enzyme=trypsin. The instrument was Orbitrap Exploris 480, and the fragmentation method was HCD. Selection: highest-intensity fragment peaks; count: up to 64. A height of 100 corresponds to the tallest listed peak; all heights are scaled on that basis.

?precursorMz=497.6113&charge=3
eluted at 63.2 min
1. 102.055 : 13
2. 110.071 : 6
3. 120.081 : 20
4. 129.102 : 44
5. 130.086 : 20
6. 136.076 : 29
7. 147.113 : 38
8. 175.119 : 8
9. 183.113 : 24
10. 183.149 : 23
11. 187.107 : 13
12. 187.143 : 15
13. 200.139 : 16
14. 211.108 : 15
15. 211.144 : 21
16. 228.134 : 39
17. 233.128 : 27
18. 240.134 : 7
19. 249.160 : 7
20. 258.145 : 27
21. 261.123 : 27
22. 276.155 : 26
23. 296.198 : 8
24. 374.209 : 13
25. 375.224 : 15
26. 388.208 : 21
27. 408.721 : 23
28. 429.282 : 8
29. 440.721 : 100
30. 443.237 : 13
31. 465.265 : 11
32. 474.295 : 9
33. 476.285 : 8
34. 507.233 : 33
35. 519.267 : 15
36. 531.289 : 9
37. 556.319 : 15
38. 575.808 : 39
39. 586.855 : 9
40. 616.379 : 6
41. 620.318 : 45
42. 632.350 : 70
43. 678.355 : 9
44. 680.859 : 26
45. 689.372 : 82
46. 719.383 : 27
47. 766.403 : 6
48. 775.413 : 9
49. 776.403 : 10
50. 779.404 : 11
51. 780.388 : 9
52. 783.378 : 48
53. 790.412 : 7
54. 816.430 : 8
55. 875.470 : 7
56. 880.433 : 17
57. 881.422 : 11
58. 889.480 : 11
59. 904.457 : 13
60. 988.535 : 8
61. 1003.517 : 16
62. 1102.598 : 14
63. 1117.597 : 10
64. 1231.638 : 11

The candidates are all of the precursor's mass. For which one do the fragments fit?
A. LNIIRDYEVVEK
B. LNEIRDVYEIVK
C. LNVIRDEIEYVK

Option A: LNIIRDYEVVEK. b and y ion matches: 11 for A, 5 for B and 4 for C.

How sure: 0.99
Peak assignments: {"102.06": "E immonium", "129.10": "y1-H2O", "130.09": "y1-NH3", "136.08": "Y immonium", "147.11": "y1", "200.14": "a2", "211.11": "b2-NH3", "228.13": "b2", "258.15": "y2-H2O", "276.16": "y2", "375.22": "y3", "474.30": "y4", "519.27": "y8 2+", "575.81": "y9 2+", "632.35": "y10 2+", "680.86": "y11-NH3 2+", "689.37": "y11 2+", "766.40": "y6", "881.42": "y7"}
Probably co-isolated: LPYLANM(ox)R, charge 2, m/z 497.26; its peaks: y1 175.12, b2 211.14, b3 374.21, y4 507.23, y5 620.32, y6 783.38, y7 880.43